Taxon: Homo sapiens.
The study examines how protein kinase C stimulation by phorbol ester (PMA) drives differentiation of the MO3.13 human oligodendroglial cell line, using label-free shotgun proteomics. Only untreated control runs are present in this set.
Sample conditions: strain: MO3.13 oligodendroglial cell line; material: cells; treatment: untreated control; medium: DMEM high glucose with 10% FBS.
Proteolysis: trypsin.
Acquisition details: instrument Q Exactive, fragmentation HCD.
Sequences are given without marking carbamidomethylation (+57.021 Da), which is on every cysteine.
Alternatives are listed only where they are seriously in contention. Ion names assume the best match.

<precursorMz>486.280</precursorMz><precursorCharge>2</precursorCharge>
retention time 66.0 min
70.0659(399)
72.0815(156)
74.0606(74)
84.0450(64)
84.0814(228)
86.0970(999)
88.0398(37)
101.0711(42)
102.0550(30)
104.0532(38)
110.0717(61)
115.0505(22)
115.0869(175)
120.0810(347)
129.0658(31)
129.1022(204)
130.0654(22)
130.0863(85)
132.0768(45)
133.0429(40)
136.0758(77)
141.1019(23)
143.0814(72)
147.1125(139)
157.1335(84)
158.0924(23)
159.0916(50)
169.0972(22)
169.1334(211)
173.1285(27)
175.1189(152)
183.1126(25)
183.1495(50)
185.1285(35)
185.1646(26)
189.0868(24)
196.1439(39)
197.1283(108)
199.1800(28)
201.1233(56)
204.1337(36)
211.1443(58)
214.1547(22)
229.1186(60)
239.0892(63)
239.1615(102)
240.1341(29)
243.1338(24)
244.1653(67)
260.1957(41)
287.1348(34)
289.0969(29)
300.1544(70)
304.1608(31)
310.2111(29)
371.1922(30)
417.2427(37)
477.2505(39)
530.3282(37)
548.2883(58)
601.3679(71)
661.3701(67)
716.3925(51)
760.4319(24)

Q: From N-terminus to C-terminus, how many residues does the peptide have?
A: 9 amino acid residues.

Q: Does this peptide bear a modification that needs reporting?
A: No modifications to list.

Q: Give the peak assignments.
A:
immonium L/I: 86.0970
y1: 175.1189
a2: 157.1335
y5: 601.3679
internal DAL: 300.1544
immonium E-H2O: 84.0450
y6: 716.3925
y4: 530.3282
y3: 417.2427
immonium D: 88.0398
b2: 185.1285
y2-NH3: 287.1348
y2: 304.1608
b4: 371.1922
immonium E: 102.0550
y1-NH3: 158.0924

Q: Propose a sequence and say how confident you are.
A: LAADALLER (confidence 99%)

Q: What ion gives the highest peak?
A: Ion immonium L/I is the peak at m/z 86.0970: the immonium ion of leucine or isoleucine.

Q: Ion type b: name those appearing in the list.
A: b2 and b4.